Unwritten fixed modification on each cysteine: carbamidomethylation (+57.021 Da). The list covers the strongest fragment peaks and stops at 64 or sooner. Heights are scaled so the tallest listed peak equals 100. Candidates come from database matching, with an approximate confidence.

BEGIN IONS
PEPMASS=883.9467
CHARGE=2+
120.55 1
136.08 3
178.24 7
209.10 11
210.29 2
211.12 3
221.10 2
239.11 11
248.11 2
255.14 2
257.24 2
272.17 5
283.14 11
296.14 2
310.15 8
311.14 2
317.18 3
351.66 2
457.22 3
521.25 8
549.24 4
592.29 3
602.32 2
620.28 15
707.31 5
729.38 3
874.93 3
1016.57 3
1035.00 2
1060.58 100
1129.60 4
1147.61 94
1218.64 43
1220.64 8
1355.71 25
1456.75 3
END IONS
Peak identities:
  272.17 y2 +PR
  602.32 y6
  1060.58 y10
  1147.61 y11 +S
  1218.64 y12 +A
  1355.71 y13 +H
  1456.75 y14 +T
  311.14 b2 +YF
  549.24 b4 +TH
  620.28 b5 +A
  707.31 b6 +S
  255.14 y2-NH3
  1129.60 y11-H2O
  283.14 a2
  521.25 a4
  592.29 a5
  874.93 prec-H2O^2
  209.10 HA internal
  211.12 TH-CO internal
  221.10 TH-H2O internal
  239.11 TH internal
  296.14 HAS internal
  310.15 THA internal
  457.22 FTHA internal
  136.08 immonium Y
Best candidate: YFTHASPTLFSAATPR (prob. 90%)
Modified residues: none
Molecular formula: C82H119N21O23
Precursor mass error: +0.0 ppm
Matched intensity: 91%
Bonds covered: 7 of 15
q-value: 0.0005

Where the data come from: Organisms in this study: Spodoptera frugiperda and Trichoplusia ni. Sample conditions: strain: High Five; material: cells; extract: tryptic peptides, high pH reversed-phase prefractionated; method: MaxQuant Andromeda peak list, HCD FTMS. Protease: trypsin. Note that fragments of known charge are reported as if singly charged.